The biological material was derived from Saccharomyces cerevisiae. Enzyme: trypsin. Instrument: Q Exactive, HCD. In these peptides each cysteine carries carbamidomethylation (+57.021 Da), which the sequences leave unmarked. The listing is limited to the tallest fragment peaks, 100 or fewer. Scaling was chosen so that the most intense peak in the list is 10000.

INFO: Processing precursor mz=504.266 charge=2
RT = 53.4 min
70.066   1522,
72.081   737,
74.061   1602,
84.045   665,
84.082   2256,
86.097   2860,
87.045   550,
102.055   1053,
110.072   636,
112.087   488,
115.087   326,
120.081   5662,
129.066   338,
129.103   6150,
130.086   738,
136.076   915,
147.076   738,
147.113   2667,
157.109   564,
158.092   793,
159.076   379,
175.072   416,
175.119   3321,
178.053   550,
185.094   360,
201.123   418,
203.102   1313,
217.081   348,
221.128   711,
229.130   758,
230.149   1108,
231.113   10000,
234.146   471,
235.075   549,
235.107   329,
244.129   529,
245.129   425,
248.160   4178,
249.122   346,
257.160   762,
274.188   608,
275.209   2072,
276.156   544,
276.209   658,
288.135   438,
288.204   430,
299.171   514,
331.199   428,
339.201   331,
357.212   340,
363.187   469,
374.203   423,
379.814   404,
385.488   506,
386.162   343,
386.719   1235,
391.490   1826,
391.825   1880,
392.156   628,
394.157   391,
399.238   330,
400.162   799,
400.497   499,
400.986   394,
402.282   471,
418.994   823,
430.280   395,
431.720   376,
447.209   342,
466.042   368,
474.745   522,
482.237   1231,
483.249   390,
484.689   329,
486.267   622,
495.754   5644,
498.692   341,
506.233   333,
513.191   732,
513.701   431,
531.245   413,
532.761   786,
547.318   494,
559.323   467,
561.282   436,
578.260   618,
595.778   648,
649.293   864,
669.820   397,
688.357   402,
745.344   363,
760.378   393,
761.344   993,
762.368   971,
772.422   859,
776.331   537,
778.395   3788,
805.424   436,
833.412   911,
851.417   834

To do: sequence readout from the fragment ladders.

The neutral mass of the precursor (m/z 504.266, 2+) is 1006.517 Da.

y ladder, starting at 19.018 for water plus a proton, read from the C-terminus:
y1 175.119: +156.101 = R
y(n) 430.280: +255.161 = maybe R + V; order not shown
y(n) 559.323: +129.043 = E
y(n) 688.357: +129.034 = E
y(n) 851.417: +163.060 = Y
Step from the last y ion to MH+: 156.11 = R

In the b series, reading runs from the N-terminus and begins at a proton (1.007):
b(n) 578.260: +577.253 = an unread stretch
b(n) 649.293: +71.033 = A
b(n) 762.368: +113.075 = L/I
b(n) 833.412: +71.044 = A
The gap from the last b ion to the whole peptide (MH+, less water) is 156.10, which corresponds to R

Match: RYEEAIAR, calculated mass 1006.520 Da. The masses do not tell L from I, so that choice is not read from the ladders.

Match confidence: 0.99
Peak annotations: 84.045 is imm E-H2O; 86.097 is imm L/I; 102.055 is imm E; 112.087 is imm R-NH3; 136.076 is imm Y; 157.109 is y1-H2O; 158.092 is y1-NH3; 175.119 is y1; 229.130 is y2-NH3; 430.280 is y4; 495.754 is prec-NH3++; 559.323 is y5; 578.260 is b4; 649.293 is b5; 688.357 is y6; 745.344 is b6-NH3; 762.368 is b6; 805.424 is a7; 833.412 is b7; 851.417 is y7